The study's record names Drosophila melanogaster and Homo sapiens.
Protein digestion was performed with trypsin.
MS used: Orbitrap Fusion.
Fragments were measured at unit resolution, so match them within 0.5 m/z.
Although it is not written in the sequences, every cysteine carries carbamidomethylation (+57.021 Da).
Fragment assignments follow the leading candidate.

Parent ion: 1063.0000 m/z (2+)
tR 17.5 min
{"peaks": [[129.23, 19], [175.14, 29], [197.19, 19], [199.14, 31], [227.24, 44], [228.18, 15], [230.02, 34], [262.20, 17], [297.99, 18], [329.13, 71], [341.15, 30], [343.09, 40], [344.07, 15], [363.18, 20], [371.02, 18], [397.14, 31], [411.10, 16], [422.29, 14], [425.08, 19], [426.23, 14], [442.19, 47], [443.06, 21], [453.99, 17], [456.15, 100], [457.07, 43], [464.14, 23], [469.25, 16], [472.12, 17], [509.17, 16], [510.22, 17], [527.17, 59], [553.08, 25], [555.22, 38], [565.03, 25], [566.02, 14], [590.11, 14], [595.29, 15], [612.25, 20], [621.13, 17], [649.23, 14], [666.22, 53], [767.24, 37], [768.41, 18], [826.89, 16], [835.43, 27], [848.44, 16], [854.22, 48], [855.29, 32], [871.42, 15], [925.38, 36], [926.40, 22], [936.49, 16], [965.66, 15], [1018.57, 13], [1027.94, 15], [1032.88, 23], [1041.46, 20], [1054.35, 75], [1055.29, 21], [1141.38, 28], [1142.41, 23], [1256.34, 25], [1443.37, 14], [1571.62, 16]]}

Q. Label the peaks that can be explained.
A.
- 175.14: y1+ +R
- 262.20: y2+ +S
- 363.18: y3+ +T
- 464.14: y4+ +T
- 565.03: y5+ +T
- 666.22: y6+ +T
- 767.24: y7+ +T
- 854.22: y8+ +S
- 925.38: y9+ +A
- 1054.35: y10+ +E
- 1141.38: y11+ +S
- 1256.34: y12+ +D
- 835.43: y17++
- 227.24: b2+ +LL
- 341.15: b3+ +N
- 456.15: b4+ +D
- 555.22: b5+ +V
- 612.25: b6+ +G
- 649.23: y6-NH3+
- 595.29: b6-NH3+
- 199.14: a2+
- 527.17: a5+
- 768.41: y7+ M+1
- 855.29: y8+ M+1
- 926.40: y9+ M+1
- 1055.29: y10+ M+1
- 1142.41: y11+ M+1

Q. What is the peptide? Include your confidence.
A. LLNDVGAGEDSEASTTTTTSR [firm, 99%]

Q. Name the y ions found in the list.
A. y1, y2, y3, y4, y5, y6, y7, y8, y9, y10, y11, y12 and y17.

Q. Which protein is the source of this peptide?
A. Zinc finger protein su(Hw) (su(Hw), P08970, Drosophila melanogaster), residues 34 to 54.

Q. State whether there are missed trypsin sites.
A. Count: 0.